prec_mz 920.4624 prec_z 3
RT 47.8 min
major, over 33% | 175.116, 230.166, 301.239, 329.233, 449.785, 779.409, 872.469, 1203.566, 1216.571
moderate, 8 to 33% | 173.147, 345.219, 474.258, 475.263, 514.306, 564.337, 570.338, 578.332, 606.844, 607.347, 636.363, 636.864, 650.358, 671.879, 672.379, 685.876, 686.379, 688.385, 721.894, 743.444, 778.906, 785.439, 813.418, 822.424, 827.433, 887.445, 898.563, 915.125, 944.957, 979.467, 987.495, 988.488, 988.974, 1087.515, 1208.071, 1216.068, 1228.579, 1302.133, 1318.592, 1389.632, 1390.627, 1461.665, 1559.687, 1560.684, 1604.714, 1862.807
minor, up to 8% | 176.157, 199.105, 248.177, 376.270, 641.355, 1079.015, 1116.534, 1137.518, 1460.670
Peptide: (+229.16)-VPK(+229.16)DEQGSAADSEDSPTIEAVR
Certainty: 99%
Molecular formula: C110[13C]8H193N29[15N]2O44
Matched intensity: 70%
Bonds covered: 17 of 21
Taxon: Mus musculus
Order taken from the database: P2-D4, T17-I18, A20-V21
Explained peaks:
  175.116 y1
  345.219 y3
  474.258 y4
  688.385 y6
  785.439 y7
  872.469 y8
  987.495 y9
  1116.534 y10
  1203.566 y11
  1318.592 y12
  1389.632 y13
  1460.670 y14
  1604.714 y16
  1216.068 y21++
  329.233 b1
  898.563 b4
  449.785 b4++
  514.306 b5++
  578.332 b6++
  606.844 b7++
  650.358 b8++
  685.876 b9++
  778.906 b11++
  822.424 b12++
  1208.071 b19++
  641.355 b8-H2O++
  813.418 b12-H2O++
  979.467 b15-NH3++
  301.239 a1
  199.105 int. PT
  570.338 int. PK(+229.16)D
  827.433 int. PK(+229.16)DEQ
  230.166 cleaved tag
  607.347 b7++ isotope
  686.379 b9++ isotope
  779.409 b11++ isotope
  1390.627 y13 isotope
  1461.665 y14 isotope

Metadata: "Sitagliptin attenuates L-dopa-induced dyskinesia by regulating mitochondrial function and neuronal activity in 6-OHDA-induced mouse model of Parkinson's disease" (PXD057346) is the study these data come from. Taxon: Mus musculus. The study tests whether sitagliptin, an antidiabetic drug, reduces L-dopa-induced dyskinesia in a mouse model of Parkinson's disease made by unilateral 6-OHDA lesion. Lesioned mice received L-dopa with vehicle or with sitagliptin for 11 days, and striatal proteomes were compared by TMT 11-plex labelling with high-pH fractionation. Recorded for this sample: run type: fraction series; material: striatum; mixed conditions: vehicle + L-dopa and sitagliptin + L-dopa; fraction: fraction 01. Digestion of the proteins employed trypsin. Acquisition details: instrument Orbitrap Exploris 240, fragmentation HCD.